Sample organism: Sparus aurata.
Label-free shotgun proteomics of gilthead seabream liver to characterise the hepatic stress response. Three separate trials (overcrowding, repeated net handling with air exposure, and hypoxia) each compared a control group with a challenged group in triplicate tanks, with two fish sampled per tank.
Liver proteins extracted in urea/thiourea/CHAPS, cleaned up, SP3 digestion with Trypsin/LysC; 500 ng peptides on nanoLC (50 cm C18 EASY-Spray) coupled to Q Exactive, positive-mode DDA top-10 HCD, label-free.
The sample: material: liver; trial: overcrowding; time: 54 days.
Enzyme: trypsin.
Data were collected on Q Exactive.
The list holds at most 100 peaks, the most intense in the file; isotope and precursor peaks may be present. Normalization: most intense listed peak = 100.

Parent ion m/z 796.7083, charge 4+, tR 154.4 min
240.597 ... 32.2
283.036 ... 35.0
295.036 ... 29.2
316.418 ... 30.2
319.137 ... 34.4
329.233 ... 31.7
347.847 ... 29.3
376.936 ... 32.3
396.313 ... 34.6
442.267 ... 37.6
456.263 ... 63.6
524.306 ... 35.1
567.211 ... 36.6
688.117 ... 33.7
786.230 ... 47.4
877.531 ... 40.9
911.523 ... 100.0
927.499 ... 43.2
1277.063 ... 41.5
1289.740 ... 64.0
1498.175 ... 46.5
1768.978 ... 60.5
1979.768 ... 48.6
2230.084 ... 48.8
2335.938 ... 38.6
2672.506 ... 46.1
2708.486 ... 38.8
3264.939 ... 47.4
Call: LTEEDLLLVLISGGGSALLPAPIPPISLQEK, 60%
Measured neutral mass: 3182.804 Da
Peaks accounted for: 911.523 y8 | 456.263 y8++ | 1289.740 y12 | 927.499 b8 | 442.267 int(ISLQ)